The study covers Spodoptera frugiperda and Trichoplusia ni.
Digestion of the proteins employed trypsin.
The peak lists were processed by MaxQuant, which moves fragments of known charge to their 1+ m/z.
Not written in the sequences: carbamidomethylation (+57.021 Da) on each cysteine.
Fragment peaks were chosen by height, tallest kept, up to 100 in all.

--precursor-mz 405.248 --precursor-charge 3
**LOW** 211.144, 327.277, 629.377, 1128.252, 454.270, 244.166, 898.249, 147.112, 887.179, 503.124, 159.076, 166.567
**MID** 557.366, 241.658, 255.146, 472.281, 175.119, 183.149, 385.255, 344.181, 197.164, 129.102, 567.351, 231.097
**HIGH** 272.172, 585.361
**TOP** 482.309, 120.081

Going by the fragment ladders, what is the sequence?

Precursor: m/z 405.248; charge: 3+; neutral mass: 1212.722 Da.

From the C-terminus, the y series, with water plus one proton (19.018) as its origin:
y1 175.119: +156.101 = R
y2 272.172: +97.053 = P
y3 385.255: +113.083 = L/I
y4 482.309: +97.054 = P
y5 629.377: +147.068 = F
From the last y ion to the intact peptide (MH+): 584.35 = an open gap

Start at 1.007 (a proton) and follow the b series from the N-terminus:
b? 472.281: +471.274 = an open gap
b? 585.361: +113.080 = L/I

These steps get as far as [471.274 Da]LFPLPR, leaving the gaps open. L = Leu or Ile.

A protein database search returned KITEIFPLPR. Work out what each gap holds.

471.274 Da is KITE, whose residues add up to 471.269.
Peptide mass: 1212.723 Da (calculated).

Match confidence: 0.99
Matched peaks: 175.119 (y1) | 272.172 (y2) | 385.255 (y3) | 482.309 (y4) | 241.658 (y4 2+) | 629.377 (y5) | 472.281 (b4) | 585.361 (b5) | 255.146 (y2-NH3) | 454.270 (b4-H2O) | 567.351 (b5-H2O) | 557.366 (a5) | 183.149 (int(PL-CO)) | 211.144 (int(PL)) | 231.097 (int(TE)) | 344.181 (int(ITE)) | 120.081 (immonium F)